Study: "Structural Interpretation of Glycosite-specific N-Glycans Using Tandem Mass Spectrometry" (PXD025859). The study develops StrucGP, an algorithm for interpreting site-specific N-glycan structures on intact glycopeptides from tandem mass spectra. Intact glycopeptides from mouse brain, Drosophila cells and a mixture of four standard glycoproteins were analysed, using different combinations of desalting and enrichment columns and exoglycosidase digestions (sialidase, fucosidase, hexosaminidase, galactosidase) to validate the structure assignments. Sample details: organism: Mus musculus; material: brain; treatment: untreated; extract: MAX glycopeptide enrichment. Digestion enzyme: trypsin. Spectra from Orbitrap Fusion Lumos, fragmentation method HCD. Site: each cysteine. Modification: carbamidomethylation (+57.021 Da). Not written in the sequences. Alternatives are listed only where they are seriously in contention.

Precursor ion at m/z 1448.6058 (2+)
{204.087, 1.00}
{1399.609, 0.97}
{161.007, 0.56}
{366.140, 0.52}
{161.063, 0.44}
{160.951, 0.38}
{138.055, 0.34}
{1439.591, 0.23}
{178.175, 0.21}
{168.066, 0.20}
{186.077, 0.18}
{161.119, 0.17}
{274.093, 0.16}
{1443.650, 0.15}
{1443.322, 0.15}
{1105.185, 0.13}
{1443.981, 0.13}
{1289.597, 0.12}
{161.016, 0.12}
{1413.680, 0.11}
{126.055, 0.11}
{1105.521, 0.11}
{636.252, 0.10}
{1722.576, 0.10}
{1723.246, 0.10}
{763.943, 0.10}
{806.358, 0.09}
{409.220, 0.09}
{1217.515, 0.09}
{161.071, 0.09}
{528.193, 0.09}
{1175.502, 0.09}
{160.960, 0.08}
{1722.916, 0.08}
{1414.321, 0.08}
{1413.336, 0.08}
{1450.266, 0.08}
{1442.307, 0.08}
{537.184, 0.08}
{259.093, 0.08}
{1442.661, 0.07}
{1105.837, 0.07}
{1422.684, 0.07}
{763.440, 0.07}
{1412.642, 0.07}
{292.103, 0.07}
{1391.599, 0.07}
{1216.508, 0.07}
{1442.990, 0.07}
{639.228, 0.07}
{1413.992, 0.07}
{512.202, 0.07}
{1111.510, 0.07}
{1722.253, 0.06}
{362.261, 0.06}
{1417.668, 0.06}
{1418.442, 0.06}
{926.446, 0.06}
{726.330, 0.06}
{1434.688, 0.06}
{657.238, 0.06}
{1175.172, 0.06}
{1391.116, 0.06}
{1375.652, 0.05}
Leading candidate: S[Phospho]EQSSMSIEFGQESPEHSLAMDFSR [about even, 40%]; else none of these [about even, 60%]
Measured neutral mass: 2895.197 Da
Matched peaks: 409.220 [y3], 726.330 [y6], 926.446 [y8], 1175.502 [y10-NH3], 1289.597 [y11], 1399.609 [prec-H3PO4++], 1439.591 [prec-H2O++]